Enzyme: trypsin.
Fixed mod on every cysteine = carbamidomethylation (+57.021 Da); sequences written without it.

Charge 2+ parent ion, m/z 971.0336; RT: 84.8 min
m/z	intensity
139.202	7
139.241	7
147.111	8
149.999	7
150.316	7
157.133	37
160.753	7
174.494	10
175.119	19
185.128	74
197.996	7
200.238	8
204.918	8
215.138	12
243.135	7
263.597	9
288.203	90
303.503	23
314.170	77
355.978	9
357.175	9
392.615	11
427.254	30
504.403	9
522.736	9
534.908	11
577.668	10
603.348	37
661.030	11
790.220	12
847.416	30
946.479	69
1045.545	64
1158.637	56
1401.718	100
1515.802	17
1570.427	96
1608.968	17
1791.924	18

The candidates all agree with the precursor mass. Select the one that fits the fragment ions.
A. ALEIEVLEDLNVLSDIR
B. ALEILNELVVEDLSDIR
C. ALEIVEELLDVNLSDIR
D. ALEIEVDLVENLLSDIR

Choice B (ALEILNELVVEDLSDIR).

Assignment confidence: 99%
Assigned peaks:
| m/z | ion |
|---|---|
| 157.133 | a2 |
| 175.119 | y1 |
| 185.128 | b2 |
| 215.138 | int LE-CO |
| 243.135 | int LE |
| 288.203 | y2 |
| 314.170 | b3 |
| 357.175 | int LNE |
| 427.254 | b4 |
| 603.348 | y5 |
| 847.416 | y7 |
| 946.479 | y8 |
| 1045.545 | y9 |
| 1158.637 | y10 |
| 1401.718 | y12 |